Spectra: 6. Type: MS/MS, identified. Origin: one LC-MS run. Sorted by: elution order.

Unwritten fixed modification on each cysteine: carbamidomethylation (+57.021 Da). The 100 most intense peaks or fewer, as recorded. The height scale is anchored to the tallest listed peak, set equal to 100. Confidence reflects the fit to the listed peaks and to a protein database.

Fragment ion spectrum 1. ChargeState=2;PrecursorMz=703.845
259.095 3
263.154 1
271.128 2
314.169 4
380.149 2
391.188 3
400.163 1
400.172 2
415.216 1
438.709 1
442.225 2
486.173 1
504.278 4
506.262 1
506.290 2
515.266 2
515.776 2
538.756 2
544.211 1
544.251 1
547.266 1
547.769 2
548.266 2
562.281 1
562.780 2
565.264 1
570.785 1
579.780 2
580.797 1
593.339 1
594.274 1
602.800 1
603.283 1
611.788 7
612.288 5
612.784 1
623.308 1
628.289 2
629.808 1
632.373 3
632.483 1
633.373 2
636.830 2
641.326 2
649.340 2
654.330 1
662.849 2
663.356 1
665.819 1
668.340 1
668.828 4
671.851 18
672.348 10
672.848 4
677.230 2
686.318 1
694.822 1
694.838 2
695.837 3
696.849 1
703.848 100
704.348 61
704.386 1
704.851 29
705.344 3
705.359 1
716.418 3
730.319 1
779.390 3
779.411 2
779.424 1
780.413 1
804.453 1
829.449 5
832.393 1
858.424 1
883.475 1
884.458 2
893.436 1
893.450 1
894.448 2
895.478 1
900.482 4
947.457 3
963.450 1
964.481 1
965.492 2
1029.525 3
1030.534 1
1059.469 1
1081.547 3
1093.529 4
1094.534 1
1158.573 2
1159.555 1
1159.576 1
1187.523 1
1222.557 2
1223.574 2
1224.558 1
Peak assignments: y3 +ESR 391.19 | y4 +L 504.28 | y5 +K 632.37 | y6 +M(ox) 779.41 | y7 +N 893.45 | y8 +A 964.48 | y9 +E 1093.53 | y9^2 547.27 | y10 +E 1222.56 | y10^2 611.79 | y11^2 +L 668.34 | b3 +ALE 314.17 | b6 +EAN 628.29 | y7-CH4SO 829.45 | y7-NH3^2 438.71 | y8-CH4SO 900.48 | y8-NH3 947.46 | y9-CH4SO 1029.53 | y9-CH4SO^2 515.27 | y9-NH3^2 538.76 | y10-CH4SO 1158.57 | y10-NH3^2 603.28 | b10-CH4SO 1081.55 | precursor-CH4SO^2 671.85 | precursor-H2O^2 694.84 | precursor^2 703.85 | y10^2 isotope 612.29 | y10^2 2nd isotope 612.78 | y5 isotope 633.37 | precursor-CH4SO^2 isotope 672.35 | precursor-CH4SO^2 2nd isotope 672.85 | precursor^2 isotope 704.35 | precursor^2 2nd isotope 704.85 | precursor^2 3rd isotope 705.36 | y6 isotope 780.41 | y9-CH4SO isotope 1030.53 | y9 isotope 1094.53 | y10-CH4SO isotope 1159.58
Plausible peptides:
1) ALEEANM(ox)KLESR - 99%

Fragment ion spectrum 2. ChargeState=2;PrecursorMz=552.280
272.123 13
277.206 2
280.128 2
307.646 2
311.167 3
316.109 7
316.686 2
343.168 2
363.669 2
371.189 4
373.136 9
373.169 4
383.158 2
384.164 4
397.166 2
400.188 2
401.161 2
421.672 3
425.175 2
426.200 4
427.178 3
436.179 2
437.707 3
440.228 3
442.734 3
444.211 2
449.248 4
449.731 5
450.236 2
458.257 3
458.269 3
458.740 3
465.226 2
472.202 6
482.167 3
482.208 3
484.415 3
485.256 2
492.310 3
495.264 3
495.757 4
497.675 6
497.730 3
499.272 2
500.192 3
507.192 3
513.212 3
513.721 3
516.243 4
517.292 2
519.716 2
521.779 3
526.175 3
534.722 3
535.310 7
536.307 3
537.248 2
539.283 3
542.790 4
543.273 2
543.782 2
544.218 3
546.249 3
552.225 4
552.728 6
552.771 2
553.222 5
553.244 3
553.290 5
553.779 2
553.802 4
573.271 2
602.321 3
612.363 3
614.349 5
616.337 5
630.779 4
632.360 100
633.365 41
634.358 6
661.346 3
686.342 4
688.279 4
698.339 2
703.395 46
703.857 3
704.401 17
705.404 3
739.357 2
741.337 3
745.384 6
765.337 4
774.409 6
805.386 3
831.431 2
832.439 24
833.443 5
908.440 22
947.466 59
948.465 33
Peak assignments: y5 535.31 | y6 +P 632.36 | y6^2 316.69 | y7 +A 703.40 | y8 +E 832.44 | y9 +D 947.47 | b3 +GVD 272.12 | b4 +E 401.16 | b5 +A 472.20 | y5-H2O 517.29 | y6-H2O 614.35 | y9-H2O^2 465.23 | b4-H2O 383.16 | a4 373.17 | a5 444.21 | precursor-H2O^2 543.27 | y6 isotope 633.37 | y7 isotope 704.40 | y7 2nd isotope 705.40 | y8 isotope 833.44 | y9 isotope 948.47
Plausible peptides:
1) GVDEAPSSTLK - 99%

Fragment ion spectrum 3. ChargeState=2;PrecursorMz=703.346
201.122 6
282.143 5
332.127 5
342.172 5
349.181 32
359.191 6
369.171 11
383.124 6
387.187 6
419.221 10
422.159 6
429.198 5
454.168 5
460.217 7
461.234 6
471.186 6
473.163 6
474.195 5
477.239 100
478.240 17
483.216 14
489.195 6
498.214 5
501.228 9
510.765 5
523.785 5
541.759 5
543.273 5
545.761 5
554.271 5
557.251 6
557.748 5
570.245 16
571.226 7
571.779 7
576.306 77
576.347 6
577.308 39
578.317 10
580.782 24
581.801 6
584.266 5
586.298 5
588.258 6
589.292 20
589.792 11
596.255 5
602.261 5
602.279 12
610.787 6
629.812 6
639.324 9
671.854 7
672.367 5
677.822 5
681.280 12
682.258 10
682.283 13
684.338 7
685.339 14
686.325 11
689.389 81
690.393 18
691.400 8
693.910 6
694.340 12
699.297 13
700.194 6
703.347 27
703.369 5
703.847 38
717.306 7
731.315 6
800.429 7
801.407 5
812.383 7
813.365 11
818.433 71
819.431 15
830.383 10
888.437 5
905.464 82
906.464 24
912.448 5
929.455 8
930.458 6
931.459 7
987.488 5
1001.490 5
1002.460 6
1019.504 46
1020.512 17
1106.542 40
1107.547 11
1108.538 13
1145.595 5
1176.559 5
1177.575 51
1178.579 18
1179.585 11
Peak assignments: y3 +SSR 349.18 | y4 +Q 477.24 | y5 +V 576.31 | y6 +L 689.39 | y7 +E 818.43 | y8 +S 905.46 | y9 +N 1019.50 | y10 +S 1106.54 | y11 +A 1177.58 | y11^2 589.29 | b4 387.19 | b5 +N 501.23 | b6 +S 588.26 | b7 +E 717.31 | b8 +L 830.38 | b9 +V 929.46 | y4-NH3 460.22 | y6-NH3 672.37 | y7-H2O 800.43 | y7-NH3 801.41 | y8-NH3 888.44 | y9-H2O 1001.49 | y11-NH3^2 580.78 | y12-H2O^2 629.81 | b3-H2O 282.14 | b4-H2O 369.17 | b5-H2O 483.22 | b6-H2O 570.25 | b6-NH3 571.23 | b7-H2O 699.30 | b8-H2O 812.38 | b8-NH3 813.37 | a2 201.12 | a4 359.19 | precursor-H2O^2 694.34 | precursor^2 703.35 | y4 isotope 478.24 | y5 isotope 577.31 | y5 2nd isotope 578.32 | y11^2 isotope 589.79 | y6 isotope 690.39 | y6 2nd isotope 691.40 | precursor^2 isotope 703.85 | y7 isotope 819.43 | y8 isotope 906.46 | b9 isotope 930.46 | y9 isotope 1020.51 | y10 isotope 1107.55 | y11 isotope 1178.58 | y11 2nd isotope 1179.59
Plausible peptides:
1) EVASNSELVQSSR - 99%

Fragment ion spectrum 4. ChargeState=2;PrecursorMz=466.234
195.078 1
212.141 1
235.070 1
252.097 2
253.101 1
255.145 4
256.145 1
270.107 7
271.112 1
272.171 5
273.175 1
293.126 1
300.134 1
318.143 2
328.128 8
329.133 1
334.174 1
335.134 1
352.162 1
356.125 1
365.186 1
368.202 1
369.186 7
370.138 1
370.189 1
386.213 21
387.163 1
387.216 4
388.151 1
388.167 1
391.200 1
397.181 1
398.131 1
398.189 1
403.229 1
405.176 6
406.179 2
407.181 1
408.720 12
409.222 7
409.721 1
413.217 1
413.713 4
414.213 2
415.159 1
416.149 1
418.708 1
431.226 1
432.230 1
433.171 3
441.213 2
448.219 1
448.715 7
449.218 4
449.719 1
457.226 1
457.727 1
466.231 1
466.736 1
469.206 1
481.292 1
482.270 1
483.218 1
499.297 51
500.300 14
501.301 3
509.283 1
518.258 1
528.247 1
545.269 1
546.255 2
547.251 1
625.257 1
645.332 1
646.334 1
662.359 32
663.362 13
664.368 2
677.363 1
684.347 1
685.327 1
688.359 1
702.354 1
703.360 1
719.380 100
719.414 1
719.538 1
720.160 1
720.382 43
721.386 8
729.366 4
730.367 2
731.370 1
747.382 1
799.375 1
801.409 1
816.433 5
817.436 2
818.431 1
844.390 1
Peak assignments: y2 +PR 272.17 | y3 +N 386.21 | y4 +L 499.30 | b4 433.17 | b5 +L 546.26 | y2-NH3 255.15 | y3-H2O 368.20 | y3-NH3 369.19 | y4-NH3 482.27 | b4-H2O 415.16 | b5-H2O 528.25 | a4 405.18 | precursor-H2O^2 457.23 | y2-NH3 isotope 256.15 | y2 isotope 273.18 | y3-NH3 isotope 370.19 | y3 isotope 387.22 | a4 isotope 406.18 | a4 2nd isotope 407.18 | precursor-H2O^2 isotope 457.73 | y4 isotope 500.30 | y4 2nd isotope 501.30
Plausible peptides:
1) M(ox)DGLLNPR - 90%

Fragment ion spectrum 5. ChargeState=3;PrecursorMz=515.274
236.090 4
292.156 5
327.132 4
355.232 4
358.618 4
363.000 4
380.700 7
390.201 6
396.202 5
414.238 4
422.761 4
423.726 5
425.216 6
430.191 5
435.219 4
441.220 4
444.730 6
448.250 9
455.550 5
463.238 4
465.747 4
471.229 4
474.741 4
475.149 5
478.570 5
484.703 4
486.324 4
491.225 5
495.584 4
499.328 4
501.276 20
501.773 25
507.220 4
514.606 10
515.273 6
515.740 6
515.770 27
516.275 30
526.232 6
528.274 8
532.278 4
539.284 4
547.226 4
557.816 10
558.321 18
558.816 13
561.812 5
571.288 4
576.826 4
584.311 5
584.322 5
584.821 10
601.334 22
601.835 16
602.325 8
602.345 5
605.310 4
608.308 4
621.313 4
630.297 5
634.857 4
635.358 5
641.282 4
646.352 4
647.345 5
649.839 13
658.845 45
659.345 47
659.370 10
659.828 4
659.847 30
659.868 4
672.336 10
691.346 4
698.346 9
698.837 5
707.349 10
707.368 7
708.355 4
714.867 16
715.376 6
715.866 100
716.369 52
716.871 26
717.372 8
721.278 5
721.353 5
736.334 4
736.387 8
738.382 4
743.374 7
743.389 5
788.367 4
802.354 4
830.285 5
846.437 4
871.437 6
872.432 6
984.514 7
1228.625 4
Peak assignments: y7^2 444.73 | y8^2 +L 501.28 | y9^2 +I 557.82 | y10^2 +S 601.33 | y11^2 +D 658.85 | y12^2 +N 715.87 | b4 430.19 | y4-NH3 571.29 | y5-NH3 672.34 | y6-NH3 743.37 | y7-NH3 871.44 | y8-NH3 984.51 | y11-H2O^2 649.84 | y12-NH3^2 707.35 | precursor^3 515.27 | internal-ILQ 355.23 | y8^2 isotope 501.77 | y10^2 isotope 601.84 | y11^2 isotope 659.35 | y11^2 2nd isotope 659.85 | y12^2 isotope 716.37 | y12^2 2nd isotope 716.87 | y12^2 3rd isotope 717.37 | y7-NH3 isotope 872.43
Plausible peptides:
1) LNDSILQATEQRR - 99%

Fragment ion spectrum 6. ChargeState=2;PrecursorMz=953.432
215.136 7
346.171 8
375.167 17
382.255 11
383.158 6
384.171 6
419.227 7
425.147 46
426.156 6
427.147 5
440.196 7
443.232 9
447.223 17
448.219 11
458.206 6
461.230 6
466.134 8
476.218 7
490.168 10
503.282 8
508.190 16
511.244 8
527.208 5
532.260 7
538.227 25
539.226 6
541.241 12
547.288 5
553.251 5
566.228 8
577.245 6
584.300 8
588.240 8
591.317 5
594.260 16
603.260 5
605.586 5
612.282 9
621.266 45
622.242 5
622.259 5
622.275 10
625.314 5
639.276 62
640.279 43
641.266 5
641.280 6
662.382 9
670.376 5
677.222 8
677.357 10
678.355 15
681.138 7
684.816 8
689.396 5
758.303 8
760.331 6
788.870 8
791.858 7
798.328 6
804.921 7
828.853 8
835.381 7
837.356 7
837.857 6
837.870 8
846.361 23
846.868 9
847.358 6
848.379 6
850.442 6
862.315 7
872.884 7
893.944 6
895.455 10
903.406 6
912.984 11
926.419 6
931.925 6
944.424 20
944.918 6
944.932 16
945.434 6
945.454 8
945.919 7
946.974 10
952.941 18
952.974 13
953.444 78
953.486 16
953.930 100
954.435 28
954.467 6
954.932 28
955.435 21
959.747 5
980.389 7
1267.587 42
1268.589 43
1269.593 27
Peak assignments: y4 503.28 | y6 +SS 677.36 | y8^2 +SM 448.22 | y12 1267.59 | y13^2 +T 684.82 | y15^2 +CY 846.36 | b2 +TI 215.14 | b3 +C 375.17 | b4 +Y 538.23 | b5 +T 639.28 | y15-H2O^2 837.36 | y15-NH3^2 837.87 | b5-H2O 621.27 | precursor-H2O^2 944.42 | internal-CYT 425.15 | b4 isotope 539.23 | b5-H2O isotope 622.28 | b5 isotope 640.28 | b5 2nd isotope 641.28 | y15-H2O^2 isotope 837.86 | y15^2 isotope 846.87 | precursor-H2O^2 isotope 944.92 | precursor-H2O^2 isotope 944.93 | precursor-H2O^2 2nd isotope 945.43 | y12 isotope 1268.59 | y12 2nd isotope 1269.59
Plausible peptides:
1) TICYTPTSSSMSSNLTR - 90%

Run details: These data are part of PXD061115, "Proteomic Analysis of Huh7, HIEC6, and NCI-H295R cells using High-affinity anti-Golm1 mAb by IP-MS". Material from Homo sapiens was analysed. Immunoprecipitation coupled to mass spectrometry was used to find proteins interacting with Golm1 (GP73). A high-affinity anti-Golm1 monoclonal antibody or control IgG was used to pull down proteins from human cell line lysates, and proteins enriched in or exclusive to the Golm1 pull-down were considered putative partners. The sample: strain: HIEC-6; treatment: anti-Golm1 (GP73) antibody pull-down; extract: immunoprecipitation. Digest: trypsin. Data acquired on Bruker Daltonics timsTOF series.